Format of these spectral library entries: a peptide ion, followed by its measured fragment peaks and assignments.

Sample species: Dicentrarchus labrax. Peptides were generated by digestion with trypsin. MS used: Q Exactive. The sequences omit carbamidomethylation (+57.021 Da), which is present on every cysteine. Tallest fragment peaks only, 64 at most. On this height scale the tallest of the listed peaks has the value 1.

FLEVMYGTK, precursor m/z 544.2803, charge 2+
-----
84.045,0.03 imm(E-H2O)
84.081,0.08 imm(K-NH3)
86.097,0.54 imm(L/I)
101.071,0.02
102.055,0.03 imm(E)
103.055,0.01
104.053,0.02 imm(M)
110.072,0.04
120.081,1.00 imm(F)
129.102,0.10 y1-H2O
130.086,0.05 y1-NH3
136.076,0.04 imm(Y)
143.118,0.02
147.113,0.09 y1
158.092,0.02
159.076,0.02 internal GT
169.134,0.01
175.119,0.04
183.113,0.02
191.118,0.19
197.128,0.02
199.180,0.11
201.124,0.03 internal EV-CO
208.071,0.01
215.139,0.01 internal LE-CO
219.113,0.05
219.149,0.02
225.098,0.07
226.155,0.01
227.176,0.03
229.119,0.03 internal EV
233.165,0.21 a2
243.134,0.03 internal LE
244.093,0.02
244.166,0.05
245.077,0.01
260.197,0.02
261.160,0.05 b2
268.166,0.01
305.181,0.04 y3
317.194,0.02
317.219,0.02
338.182,0.02
357.176,0.02
361.244,0.04
390.202,0.01 b3
468.245,0.05 y4
487.298,0.06
503.319,0.02
508.314,0.04
586.369,0.02
599.287,0.03 y5
613.265,0.01
616.404,0.02
623.340,0.02
698.354,0.04 y6
734.371,0.01
744.460,0.01
752.384,0.01
809.386,0.02 y7-H2O
827.397,0.06 y7
859.491,0.03
867.413,0.02
938.445,0.01
-----
Confidence in the match: 0.99